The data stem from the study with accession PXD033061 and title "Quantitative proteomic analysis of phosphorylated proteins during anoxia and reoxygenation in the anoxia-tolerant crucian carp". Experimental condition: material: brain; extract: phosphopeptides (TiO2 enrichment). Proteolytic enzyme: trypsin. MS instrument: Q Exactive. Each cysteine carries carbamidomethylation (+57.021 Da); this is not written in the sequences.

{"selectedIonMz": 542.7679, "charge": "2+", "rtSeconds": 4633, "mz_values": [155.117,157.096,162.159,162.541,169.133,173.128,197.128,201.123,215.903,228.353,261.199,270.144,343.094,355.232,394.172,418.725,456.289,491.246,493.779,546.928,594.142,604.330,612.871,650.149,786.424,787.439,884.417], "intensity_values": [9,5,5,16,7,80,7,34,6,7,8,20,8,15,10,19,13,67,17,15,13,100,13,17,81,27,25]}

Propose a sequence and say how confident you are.
SLS(+79.97)LLSQEK [0.99]

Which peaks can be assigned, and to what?
173.128 → a2
201.123 → b2
270.144 → b3-H3PO4
394.172 → int LS(+79.97)L
491.246 → y4
493.779 → precursor-H3PO4(2+)
604.330 → y5
786.424 → y7-H3PO4
884.417 → y7

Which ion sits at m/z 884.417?
The ion y7 accounts for m/z 884.417: the last 7 residues (SLLSQEK), charge 1+.

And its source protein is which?
Microtubule-associated protein (LOC113053035, A0A6P6KM76, Carassius auratus), residues 1520 to 1528; the same sequence is also encoded elsewhere (other genes: 1).

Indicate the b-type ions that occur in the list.
b2.

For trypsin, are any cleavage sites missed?
No missed sites.